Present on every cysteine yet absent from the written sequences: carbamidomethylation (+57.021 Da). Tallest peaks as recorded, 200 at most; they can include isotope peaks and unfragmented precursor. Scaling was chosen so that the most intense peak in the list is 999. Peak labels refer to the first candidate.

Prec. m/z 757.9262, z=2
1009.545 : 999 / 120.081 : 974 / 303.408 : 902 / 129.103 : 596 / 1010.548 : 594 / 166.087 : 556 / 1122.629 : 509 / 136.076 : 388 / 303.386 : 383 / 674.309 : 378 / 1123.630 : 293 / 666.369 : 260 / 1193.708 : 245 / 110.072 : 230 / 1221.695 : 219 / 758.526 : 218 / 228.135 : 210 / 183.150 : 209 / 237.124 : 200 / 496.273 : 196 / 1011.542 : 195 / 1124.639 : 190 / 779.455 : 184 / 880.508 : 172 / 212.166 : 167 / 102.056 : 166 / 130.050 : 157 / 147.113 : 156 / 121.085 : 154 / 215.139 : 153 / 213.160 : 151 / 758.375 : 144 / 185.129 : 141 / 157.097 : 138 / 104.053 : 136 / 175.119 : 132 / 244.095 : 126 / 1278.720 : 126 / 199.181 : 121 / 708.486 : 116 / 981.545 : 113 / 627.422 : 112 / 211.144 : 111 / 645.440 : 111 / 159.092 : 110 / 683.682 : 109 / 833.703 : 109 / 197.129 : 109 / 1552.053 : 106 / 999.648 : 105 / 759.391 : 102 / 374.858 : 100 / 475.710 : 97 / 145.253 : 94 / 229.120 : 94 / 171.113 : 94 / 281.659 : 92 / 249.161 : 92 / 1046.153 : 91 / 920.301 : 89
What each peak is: 166.09 = y1; 237.12 = y2; 666.37 = b6; 779.46 = b7; 880.51 = b8; 1009.55 = b9; 1122.63 = b10; 1221.70 = b11; 1278.72 = b12; 496.27 = b9-18^2; 981.55 = a9; 1193.71 = a11; 228.14 = int(VGA); 102.06 = E immonium; 120.08 = F immonium; 121.09 = F immonium+i; 1010.55 = b9+i; 1011.54 = b9+2i; 1123.63 = b10+i; 1124.64 = b10+2i
Sequence: RLPNANLTELVGAF - 99%
Theoretical neutral mass: 1513.8253 Da
Matched intensity: 48%
Bonds covered: 8 of 13
Observed mass: 1513.838 Da
Residues the ladder does not order: R1-N6

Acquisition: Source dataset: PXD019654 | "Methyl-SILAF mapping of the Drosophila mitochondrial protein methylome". The sample is from Drosophila melanogaster. Digestion was done with trypsin. MS/MS fragmentation: HCD.